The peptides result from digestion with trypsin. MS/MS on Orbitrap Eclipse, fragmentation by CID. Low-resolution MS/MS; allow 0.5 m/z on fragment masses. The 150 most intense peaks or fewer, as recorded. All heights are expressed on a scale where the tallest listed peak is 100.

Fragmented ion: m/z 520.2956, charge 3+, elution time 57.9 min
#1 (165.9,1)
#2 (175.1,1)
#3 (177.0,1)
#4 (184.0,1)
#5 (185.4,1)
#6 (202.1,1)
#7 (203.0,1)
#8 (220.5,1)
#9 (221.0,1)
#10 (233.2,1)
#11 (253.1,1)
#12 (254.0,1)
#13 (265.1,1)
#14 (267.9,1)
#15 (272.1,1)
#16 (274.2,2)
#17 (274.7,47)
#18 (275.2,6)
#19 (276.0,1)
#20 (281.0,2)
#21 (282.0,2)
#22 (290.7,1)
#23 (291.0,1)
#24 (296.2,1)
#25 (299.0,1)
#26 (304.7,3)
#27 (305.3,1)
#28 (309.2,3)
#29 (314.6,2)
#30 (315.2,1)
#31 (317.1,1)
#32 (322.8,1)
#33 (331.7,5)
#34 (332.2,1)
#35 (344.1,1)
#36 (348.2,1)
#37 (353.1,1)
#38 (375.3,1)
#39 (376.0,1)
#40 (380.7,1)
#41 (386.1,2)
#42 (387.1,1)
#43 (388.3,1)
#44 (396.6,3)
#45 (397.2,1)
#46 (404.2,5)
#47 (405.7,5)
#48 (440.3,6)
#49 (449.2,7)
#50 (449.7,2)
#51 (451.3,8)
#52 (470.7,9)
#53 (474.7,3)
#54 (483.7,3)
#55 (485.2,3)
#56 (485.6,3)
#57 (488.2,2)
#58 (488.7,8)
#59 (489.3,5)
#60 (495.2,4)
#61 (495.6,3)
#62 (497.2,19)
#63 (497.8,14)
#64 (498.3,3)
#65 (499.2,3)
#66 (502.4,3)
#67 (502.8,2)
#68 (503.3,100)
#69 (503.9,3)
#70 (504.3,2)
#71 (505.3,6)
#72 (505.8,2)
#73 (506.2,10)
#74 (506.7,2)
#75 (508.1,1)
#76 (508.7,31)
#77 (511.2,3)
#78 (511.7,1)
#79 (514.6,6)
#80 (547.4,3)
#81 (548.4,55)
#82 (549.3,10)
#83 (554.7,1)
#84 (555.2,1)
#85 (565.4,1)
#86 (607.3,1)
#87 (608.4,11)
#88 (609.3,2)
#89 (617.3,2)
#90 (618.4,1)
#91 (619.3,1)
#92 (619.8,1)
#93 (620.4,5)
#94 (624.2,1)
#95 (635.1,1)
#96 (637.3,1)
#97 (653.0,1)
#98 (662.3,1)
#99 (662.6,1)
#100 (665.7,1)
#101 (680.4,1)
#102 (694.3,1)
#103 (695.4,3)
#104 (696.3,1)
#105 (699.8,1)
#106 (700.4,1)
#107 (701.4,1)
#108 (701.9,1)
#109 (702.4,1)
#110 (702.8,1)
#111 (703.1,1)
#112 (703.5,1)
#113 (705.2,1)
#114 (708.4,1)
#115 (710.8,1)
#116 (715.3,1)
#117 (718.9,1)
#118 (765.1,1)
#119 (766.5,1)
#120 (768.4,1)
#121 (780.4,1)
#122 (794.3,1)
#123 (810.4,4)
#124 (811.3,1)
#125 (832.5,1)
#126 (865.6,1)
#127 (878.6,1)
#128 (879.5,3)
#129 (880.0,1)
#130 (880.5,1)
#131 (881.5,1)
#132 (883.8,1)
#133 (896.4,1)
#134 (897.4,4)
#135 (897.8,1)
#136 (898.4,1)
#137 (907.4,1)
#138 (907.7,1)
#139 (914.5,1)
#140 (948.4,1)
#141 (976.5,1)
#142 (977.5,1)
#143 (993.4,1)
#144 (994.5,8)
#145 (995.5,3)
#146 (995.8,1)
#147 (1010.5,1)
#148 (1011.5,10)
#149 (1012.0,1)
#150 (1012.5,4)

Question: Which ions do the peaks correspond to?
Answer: 274.7 (y2++), 331.7 (y3++), 404.2 (b1), 405.7 (b5++), 440.3 (b6-H2O++), 451.3 (y1), 497.2 (b7-H2O++), 506.2 (b7++), 548.4 (y2), 549.3 (y2 isotope), 608.4 (b3), 609.3 (b3 isotope), 695.4 (b4), 696.3 (b4 isotope), 810.4 (b5), 811.3 (b5 isotope), 879.5 (b6-H2O), 897.4 (b6), 994.5 (b7-NH3), 995.5 (b7-NH3 isotope), 1011.5 (b7)

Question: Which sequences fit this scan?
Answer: [TMTpro]-VGFSDSNPK[TMTpro]
Est. probability: 99%

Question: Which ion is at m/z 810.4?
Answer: Peak m/z 810.4 -> b5: the first 5 residues (VGFSD), charge 1+.

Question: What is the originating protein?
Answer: Nucleoside ABC transporter, periplasmic nucleoside-binding protein (KY5_5017, A0A291QF21), residues 323 to 331.

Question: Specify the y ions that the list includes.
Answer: y1, y2 and y3.

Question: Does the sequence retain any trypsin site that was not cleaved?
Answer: There are none.